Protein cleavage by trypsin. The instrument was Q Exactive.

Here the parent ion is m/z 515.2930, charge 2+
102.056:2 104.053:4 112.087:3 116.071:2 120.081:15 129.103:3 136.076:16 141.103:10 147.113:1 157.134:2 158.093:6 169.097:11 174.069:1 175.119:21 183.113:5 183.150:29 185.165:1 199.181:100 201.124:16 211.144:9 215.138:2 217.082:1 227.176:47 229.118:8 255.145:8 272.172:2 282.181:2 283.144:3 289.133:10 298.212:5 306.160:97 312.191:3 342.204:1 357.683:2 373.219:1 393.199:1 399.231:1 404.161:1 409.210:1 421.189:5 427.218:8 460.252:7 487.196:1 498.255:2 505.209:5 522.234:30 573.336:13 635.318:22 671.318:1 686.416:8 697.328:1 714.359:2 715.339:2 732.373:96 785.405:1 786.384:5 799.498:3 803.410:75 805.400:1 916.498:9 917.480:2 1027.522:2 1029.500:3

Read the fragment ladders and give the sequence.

Taking the precursor at m/z 515.2930 with its charge of 2+, we get a neutral mass of 1028.571 Da.

y ions: C-terminus first, starting mass water plus a proton (19.018):
y1 175.119: +156.101 = R
y2 306.160: +131.041 = M
y3 421.189: +115.029 = D
y4 522.234: +101.045 = T
y5 635.318: +113.084 = L/I
y6 732.373: +97.055 = P
y7 803.410: +71.037 = A
y8 916.498: +113.088 = L/I
From the last y ion up to MH+: 113.08 = L/I

b fragments, read from the N-terminus, starting with one proton (1.007):
b2 227.176: +226.169 = a gap consistent with L/I + L/I
b3 298.212: +71.036 = A

The sequence assigned to this spectrum is IIAPITDMR, and its computed mass is 1028.569 Da. The ladders do not distinguish L from I.

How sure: very strong
Ions assigned: 175.12 -> y1 +R, 306.16 -> y2 +M, 421.19 -> y3 +D, 522.23 -> y4 +T, 635.32 -> y5 +I, 732.37 -> y6 +P, 803.41 -> y7 +A, 916.50 -> y8 +I, 227.18 -> b2 +II, 298.21 -> b3 +A, 158.09 -> y1-NH3, 289.13 -> y2-NH3, 404.16 -> y3-NH3, 505.21 -> y4-NH3, 714.36 -> y6-H2O, 715.34 -> y6-NH3, 357.68 -> y6-H2O²⁺, 785.41 -> y7-H2O, 786.38 -> y7-NH3, 393.20 -> y7-H2O²⁺, 199.18 -> a2, 141.10 -> int AP-CO, 169.10 -> int AP, 183.15 -> int PI-CO, 211.14 -> int PI, 215.14 -> int IT, 217.08 -> int TD, 282.18 -> int IAP, 312.19 -> int PIT, 427.22 -> int PITD, 104.05 -> M immonium, 112.09 -> R-NH3 immonium
Probable co-eluting peptide: EVLIISTPR, 2+, precursor 514.31. Ions: 229.12 -> b2, 272.17 -> y2, 342.20 -> b3, 373.22 -> y3, 460.25 -> y4, 573.34 -> y5, 686.42 -> y6